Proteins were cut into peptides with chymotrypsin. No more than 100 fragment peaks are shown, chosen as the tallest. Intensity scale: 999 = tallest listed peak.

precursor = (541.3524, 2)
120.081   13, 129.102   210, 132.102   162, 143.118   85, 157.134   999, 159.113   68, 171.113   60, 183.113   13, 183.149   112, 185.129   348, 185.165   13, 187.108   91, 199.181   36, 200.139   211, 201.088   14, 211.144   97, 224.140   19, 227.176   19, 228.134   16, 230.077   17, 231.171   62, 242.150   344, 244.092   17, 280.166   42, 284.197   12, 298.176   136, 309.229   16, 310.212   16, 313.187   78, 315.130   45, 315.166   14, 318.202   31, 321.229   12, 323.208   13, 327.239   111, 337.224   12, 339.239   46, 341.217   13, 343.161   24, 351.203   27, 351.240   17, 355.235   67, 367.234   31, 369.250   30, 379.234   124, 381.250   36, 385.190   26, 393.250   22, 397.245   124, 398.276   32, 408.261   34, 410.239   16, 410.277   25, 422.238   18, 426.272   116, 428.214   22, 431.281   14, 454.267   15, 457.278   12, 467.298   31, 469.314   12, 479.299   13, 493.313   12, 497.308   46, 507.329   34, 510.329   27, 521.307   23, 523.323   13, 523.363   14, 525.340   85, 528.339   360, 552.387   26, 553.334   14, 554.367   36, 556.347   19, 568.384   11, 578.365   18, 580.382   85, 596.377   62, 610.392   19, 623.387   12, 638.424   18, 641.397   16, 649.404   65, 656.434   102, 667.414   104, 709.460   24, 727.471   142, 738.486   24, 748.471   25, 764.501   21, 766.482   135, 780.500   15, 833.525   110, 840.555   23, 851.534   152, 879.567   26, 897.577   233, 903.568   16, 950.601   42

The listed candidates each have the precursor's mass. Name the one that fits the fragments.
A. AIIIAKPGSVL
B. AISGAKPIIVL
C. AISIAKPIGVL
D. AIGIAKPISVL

D, i.e. AIGIAKPISVL.

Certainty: 99%
Labelled peaks: 132.102: y1 | 143.118: int. IG-CO | 157.134: a2 | 159.113: int. SV-CO | 171.113: int. IG | 183.149: int. PI-CO | 185.129: b2 | 187.108: int. SV | 200.139: int. AK | 211.144: int. PI | 224.140: b3-H2O | 231.171: y2 | 242.150: b3 | 280.166: int. PIS-H2O | 284.197: int. IGI | 298.176: int. PIS | 318.202: y3 | 327.239: a4 | 337.224: b4-H2O | 339.239: int. KPI | 355.235: b4 | 397.245: int. PISV | 398.276: a5 | 408.261: b5-H2O | 410.277: int. IAKP | 426.272: b5 | 510.329: y5-H2O | 528.339: y5 | 554.367: b6 | 638.424: y6-H2O | 656.434: y6 | 709.460: y7-H2O | 727.471: y7 | 764.501: b8 | 833.525: b9-H2O | 840.555: y8 | 851.534: b9 | 879.567: y9-H2O | 897.577: y9 | 950.601: b10